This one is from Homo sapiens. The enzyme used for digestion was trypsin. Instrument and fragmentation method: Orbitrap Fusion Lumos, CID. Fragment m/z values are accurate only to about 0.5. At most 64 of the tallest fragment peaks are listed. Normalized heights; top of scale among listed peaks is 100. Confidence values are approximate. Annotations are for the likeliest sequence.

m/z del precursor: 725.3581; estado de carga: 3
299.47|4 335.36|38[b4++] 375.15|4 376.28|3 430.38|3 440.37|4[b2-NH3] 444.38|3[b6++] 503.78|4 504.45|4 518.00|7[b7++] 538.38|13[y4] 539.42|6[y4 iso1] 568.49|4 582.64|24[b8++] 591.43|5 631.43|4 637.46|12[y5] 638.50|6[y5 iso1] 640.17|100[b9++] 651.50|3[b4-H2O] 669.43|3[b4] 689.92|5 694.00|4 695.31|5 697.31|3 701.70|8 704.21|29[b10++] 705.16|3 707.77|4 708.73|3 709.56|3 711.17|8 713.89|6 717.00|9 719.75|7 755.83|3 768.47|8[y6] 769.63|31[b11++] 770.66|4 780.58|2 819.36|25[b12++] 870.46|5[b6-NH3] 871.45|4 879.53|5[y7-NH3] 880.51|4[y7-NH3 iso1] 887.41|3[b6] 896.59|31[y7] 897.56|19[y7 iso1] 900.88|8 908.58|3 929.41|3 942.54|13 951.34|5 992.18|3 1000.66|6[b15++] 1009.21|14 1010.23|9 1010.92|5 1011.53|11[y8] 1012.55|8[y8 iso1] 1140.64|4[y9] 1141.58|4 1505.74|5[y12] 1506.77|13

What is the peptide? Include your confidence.
(+229.16)-ARPDSMFEDQMVYTVR (99%)